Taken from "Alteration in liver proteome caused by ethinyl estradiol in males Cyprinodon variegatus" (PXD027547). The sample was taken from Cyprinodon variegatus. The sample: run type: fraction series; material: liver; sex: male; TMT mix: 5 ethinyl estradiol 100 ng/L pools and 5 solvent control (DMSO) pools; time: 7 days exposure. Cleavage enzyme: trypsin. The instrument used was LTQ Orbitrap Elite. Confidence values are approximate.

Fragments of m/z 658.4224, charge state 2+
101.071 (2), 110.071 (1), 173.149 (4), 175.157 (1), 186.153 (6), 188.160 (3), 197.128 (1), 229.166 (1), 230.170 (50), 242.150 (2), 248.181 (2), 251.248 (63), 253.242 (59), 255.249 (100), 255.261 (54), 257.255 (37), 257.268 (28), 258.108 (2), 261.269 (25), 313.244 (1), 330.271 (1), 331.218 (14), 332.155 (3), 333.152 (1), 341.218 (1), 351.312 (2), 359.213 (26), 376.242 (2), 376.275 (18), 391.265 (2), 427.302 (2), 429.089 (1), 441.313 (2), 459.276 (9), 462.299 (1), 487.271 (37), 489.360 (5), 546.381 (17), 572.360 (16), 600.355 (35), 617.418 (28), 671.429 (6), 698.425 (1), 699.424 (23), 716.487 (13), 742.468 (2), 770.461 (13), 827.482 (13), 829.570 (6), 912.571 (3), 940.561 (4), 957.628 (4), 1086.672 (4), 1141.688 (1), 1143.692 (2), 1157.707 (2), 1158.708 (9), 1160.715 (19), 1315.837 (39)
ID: [+229.1629]-EQLVAGLK[+229.1629]
P(correct): 0.99
Modifications: a TMT 6/10/11-plex tag on the N-terminus and a TMT 6/10/11-plex tag on K8
Formula: C54[13C]8H108N12[15N]2O16
Monoisotopic mass: 1314.8277 Da
Cleavages seen: 7 of 7
Protein: Aspartate aminotransferase (A0A3Q2FD41)
Protein's organism: Cyprinodon variegatus
Neutral mass: 1314.830 Da
Residues the ladder does not order: none
Marked peaks:
101.071 2 imm Q
110.071 1 n/a
173.149 4 n/a
175.157 1 n/a
186.153 6 n/a
188.160 3 n/a
197.128 1 n/a
229.166 1 n/a
230.170 50 whole tag
242.150 2 internal AGL
248.181 2 n/a
251.248 63 n/a
253.242 59 n/a
255.249 100 n/a
255.261 54 n/a
257.255 37 n/a
257.268 28 n/a
258.108 2 n/a
261.269 25 n/a
313.244 1 n/a
330.271 1 n/a
331.218 14 a1
332.155 3 n/a
333.152 1 n/a
341.218 1 internal QLV
351.312 2 n/a
359.213 26 b1
376.242 2 n/a
376.275 18 y1
391.265 2 n/a
427.302 2 n/a
429.089 1 n/a
441.313 2 n/a
459.276 9 a2
462.299 1 n/a
487.271 37 b2
489.360 5 y2
546.381 17 y3
572.360 16 a3
600.355 35 b3
617.418 28 y4
671.429 6 a4
698.425 1 n/a
699.424 23 b4
716.487 13 y5
742.468 2 a5
770.461 13 b5
827.482 13 b6
829.570 6 y6
912.571 3 a7
940.561 4 b7
957.628 4 y7
1086.672 4 n/a
1141.688 1 n/a
1143.692 2 n/a
1157.707 2 n/a
1158.708 9 n/a
1160.715 19 n/a
1315.837 39 p